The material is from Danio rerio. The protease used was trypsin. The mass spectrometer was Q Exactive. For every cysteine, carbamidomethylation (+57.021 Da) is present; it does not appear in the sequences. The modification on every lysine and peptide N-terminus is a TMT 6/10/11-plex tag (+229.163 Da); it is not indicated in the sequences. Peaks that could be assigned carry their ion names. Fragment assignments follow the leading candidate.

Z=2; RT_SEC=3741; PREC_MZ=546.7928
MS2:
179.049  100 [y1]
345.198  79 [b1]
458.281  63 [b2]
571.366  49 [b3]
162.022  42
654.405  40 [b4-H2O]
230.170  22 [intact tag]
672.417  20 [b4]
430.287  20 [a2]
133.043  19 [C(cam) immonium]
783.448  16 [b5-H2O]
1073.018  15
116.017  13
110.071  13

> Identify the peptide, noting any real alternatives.
DILTEIC
Certainty: 99%

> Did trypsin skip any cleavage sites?
The peptide contains none.

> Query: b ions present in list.
b1, b2, b3 and b4.